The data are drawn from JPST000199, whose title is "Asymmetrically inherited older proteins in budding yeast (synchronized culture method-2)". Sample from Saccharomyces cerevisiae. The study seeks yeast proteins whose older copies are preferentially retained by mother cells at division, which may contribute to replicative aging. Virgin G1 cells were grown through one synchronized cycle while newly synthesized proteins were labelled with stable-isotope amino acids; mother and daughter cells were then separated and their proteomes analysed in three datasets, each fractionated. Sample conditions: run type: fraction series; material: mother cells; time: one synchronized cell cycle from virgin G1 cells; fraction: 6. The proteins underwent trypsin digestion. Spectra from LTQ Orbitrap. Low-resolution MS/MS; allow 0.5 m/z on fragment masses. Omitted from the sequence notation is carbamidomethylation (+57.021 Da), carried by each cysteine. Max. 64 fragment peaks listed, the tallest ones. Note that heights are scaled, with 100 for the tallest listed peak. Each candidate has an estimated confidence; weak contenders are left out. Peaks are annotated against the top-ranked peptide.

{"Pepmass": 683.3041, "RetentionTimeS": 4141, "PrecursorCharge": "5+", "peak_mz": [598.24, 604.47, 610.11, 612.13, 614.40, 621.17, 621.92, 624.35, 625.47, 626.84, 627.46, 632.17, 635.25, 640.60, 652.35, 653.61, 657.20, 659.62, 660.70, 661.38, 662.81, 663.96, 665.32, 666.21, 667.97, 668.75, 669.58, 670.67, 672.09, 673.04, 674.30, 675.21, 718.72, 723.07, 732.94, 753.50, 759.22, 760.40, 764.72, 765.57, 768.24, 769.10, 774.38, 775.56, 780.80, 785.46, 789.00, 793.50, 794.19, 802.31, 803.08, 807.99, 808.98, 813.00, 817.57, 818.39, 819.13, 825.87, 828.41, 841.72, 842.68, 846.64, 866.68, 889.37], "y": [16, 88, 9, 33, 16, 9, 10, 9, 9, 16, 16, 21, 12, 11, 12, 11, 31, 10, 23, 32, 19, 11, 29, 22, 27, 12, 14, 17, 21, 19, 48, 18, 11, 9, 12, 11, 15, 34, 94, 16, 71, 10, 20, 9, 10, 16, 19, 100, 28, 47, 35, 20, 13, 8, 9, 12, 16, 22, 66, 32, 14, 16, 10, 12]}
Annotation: y6 = 774.38 | y6 isotope = 775.56 | b13++ = 802.31 | y14++ = 841.72 | y7 = 889.37
Peptide call: NEDQRPHDYSDMDKFPRPSHADFTYSEK [90%]
Calculated monoisotopic mass: 3411.4851 Da | Mass error: -0.3 ppm | Matched intensity: 8% | Bonds covered: 4 of 27 | Protein match: Chorismate synthase ARO2 (ARO2, P28777) | Residues: 85-112 | Taxon: Saccharomyces cerevisiae